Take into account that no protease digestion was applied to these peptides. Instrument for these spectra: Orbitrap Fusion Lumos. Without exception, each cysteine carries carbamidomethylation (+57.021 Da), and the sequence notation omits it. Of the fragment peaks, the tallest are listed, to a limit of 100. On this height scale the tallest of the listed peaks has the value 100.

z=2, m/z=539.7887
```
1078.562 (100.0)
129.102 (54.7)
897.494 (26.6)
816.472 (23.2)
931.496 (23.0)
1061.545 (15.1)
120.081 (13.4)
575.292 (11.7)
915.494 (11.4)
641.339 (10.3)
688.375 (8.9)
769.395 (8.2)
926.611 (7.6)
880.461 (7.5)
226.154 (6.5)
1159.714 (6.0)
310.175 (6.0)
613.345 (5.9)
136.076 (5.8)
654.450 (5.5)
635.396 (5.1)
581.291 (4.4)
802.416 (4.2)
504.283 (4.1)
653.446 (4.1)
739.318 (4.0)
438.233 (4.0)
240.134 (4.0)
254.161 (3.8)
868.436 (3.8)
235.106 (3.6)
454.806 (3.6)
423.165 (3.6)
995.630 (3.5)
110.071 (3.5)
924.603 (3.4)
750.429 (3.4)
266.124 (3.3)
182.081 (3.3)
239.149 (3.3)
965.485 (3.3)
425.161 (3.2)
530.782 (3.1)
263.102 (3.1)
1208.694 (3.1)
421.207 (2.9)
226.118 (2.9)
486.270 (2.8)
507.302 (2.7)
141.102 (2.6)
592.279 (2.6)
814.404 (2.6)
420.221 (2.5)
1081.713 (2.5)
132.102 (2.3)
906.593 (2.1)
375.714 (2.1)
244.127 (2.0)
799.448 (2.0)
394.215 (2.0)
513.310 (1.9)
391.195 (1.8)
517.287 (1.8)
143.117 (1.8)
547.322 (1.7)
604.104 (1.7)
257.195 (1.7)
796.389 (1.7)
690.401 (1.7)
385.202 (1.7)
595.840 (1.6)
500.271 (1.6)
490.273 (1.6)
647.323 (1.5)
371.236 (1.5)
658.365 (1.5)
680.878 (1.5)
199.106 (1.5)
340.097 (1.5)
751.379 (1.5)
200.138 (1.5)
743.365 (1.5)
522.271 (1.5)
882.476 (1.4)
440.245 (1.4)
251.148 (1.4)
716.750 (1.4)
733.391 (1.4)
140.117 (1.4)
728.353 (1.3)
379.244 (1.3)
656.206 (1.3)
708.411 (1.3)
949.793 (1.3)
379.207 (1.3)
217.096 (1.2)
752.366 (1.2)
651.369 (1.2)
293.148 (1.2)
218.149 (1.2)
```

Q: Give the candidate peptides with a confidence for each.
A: FDKLHQKY (confidence 0.99)

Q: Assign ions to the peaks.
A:
1078.562 → precursor+
897.494 → b7+
816.472 → y6+
931.496 → y7+
120.081 → Imm-F
575.292 → y4+
641.339 → b5+
688.375 → y5+
769.395 → b6+
880.461 → b7-NH3+
310.175 → y2+
613.345 → a5+
136.076 → Imm-Y
504.283 → b4+
438.233 → y3+
235.106 → a2+
110.071 → Imm-H
182.081 → y1+
530.782 → precursor-H2O++
263.102 → b2+
421.207 → y3-NH3+
486.270 → b4-H2O+
507.302 → int(KLHQ)
420.221 → y3-H2O+
244.127 → b4-NH3++
799.448 → y6-NH3+
394.215 → int(HQK)
391.195 → b3+
385.202 → b6++
751.379 → b6-H2O+
440.245 → b7-H2O++
379.244 → int(KLH)
379.207 → int(LHQ)
752.366 → b6-NH3+
293.148 → y2-NH3+

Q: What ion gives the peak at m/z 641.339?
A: m/z 641.339 is b5+: the first 5 residues (FDKLH), charge 1+.

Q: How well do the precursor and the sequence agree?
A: Compared with the calculated m/z (539.7876), the error amounts to +2.0 ppm.

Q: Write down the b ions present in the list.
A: b2, b3, b4, b5, b6 and b7.